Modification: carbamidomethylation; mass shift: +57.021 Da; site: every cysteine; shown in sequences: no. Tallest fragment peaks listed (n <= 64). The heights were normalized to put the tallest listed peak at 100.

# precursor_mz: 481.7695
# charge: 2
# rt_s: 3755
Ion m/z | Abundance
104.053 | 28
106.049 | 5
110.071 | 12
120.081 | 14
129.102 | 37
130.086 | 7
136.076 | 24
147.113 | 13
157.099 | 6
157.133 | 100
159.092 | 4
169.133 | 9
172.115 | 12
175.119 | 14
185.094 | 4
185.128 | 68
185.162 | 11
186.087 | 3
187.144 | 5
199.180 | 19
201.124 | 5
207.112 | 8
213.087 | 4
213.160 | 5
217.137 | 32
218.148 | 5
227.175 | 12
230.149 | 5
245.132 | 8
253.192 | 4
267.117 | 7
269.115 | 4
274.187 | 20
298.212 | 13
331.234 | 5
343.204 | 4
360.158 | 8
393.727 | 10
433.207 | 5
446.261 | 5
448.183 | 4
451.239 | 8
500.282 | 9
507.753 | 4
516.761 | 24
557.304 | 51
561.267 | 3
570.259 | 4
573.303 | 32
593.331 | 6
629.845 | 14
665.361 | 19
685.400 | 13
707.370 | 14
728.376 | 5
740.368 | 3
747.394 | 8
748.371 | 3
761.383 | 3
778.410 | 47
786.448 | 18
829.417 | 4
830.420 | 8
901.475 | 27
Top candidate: ALANFDLAK 0.99
Bonds covered: 7 of 8 | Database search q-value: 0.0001
Interpreted peaks:
- a2, 157.13
- b2, 185.13
- y7, 778.41
- y1-18, 129.10
- F immonium, 120.08
- y6, 707.37
- y1, 147.11
- y1-17, 130.09
- y5, 593.33
- y4, 446.26
- y3, 331.23
- y2, 218.15
- y2-17, 201.12
- int. ANFD, 448.18
- y7-17, 761.38
Likely co-fragmented peptide: IAILMDTKGPEVR/3 at m/z 481.61, with y1 175.12, y2 274.19, b3 298.21, y4 500.28, y5 557.30, y6 685.40, y7 786.45, y8 901.48

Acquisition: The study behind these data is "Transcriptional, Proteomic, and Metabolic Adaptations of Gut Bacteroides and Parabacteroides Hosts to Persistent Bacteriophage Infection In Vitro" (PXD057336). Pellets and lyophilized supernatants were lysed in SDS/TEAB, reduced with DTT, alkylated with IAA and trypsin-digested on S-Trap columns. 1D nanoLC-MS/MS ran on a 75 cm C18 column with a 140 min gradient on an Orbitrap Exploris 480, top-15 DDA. The digestion used trypsin. Instrument: Orbitrap Exploris 480; fragmentation: HCD.